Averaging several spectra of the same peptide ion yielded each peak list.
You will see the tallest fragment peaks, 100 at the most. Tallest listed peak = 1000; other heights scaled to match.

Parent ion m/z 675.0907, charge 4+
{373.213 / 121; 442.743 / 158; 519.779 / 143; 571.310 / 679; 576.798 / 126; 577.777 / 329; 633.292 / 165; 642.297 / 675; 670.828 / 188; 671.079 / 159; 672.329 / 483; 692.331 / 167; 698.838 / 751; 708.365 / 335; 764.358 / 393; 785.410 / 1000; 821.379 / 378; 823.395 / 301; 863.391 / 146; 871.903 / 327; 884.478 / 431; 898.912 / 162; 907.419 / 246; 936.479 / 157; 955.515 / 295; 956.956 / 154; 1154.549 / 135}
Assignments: 373.21 = y3 +PTR, 571.31 = y5 +PT, 708.37 = y6 +H, 823.40 = y7 +D, 936.48 = y8 +I, 1154.55 = y10 +SM, 577.78 = y10 2+, 642.30 = y11 2+ +E, 698.84 = y12 2+ +L, 764.36 = y13 2+ +M, 821.38 = y14 2+ +N, 871.90 = y15 2+ +T, 907.42 = y16 2+ +A, 956.96 = y17 2+ +V, 672.33 = b6, 785.41 = b7 +I, 884.48 = b8 +V, 442.74 = b8 2+, 955.52 = b9 +A, 633.29 = y11-H2O 2+, 863.39 = y15-NH3 2+, 898.91 = y16-NH3 2+, 519.78 = b10-H2O 2+, 576.80 = b11-H2O 2+, 670.83 = p-NH3 4+, 671.08 = p-NH3 4+ isotope
Matches:
#1 SMEKPVIVATNMLESMIDHPTPTR [99%]
Mods: none; Share of listed intensity explained: 98%; Bonds covered: 14 of 23; Order not shown by the fragments: S1-V6, S15-M16, P20-T21, P22-R24

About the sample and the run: Organism(s): Zea mays. MS/MS fragmentation: CID.